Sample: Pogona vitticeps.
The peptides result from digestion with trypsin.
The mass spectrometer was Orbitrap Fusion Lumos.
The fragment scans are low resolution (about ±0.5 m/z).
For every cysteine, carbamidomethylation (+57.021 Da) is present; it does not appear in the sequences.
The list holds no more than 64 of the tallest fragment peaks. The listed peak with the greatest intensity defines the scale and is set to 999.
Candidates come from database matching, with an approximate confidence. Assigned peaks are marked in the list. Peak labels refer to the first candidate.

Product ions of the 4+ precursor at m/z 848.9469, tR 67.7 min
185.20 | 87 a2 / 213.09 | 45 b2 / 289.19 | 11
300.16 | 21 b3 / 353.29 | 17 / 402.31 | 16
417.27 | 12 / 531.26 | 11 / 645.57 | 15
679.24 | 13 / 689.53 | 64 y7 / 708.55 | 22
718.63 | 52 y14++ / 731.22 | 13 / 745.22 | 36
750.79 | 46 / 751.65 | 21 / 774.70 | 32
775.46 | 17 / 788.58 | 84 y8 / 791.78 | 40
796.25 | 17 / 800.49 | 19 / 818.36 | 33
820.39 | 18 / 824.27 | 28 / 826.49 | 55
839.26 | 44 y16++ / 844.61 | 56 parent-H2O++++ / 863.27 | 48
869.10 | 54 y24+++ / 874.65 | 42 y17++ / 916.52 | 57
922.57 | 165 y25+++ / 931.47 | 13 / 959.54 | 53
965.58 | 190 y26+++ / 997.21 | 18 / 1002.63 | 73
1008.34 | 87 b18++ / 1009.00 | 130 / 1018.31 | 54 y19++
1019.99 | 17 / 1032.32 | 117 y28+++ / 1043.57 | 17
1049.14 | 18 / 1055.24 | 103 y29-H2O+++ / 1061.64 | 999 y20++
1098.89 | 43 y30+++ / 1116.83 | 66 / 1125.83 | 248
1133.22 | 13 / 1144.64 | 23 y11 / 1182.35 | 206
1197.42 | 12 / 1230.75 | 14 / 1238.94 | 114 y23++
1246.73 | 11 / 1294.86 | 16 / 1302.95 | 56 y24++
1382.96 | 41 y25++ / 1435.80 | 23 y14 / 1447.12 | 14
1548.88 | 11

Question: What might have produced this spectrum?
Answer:
#1 VLSAEECQLIQSTWAKLGPHLDKVGGEALSR (prob. 99%)

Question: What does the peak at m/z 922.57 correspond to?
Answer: The peak at m/z 922.57 is assigned to y25+++, which represents the last 25 residues (CQLIQSTWAKLGPHLDKVGGEALSR), charge 3+.

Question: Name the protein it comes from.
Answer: Hemoglobin subunit alpha-D-like (LOC110089112, A0A6J0V5V6), residues 2 to 32.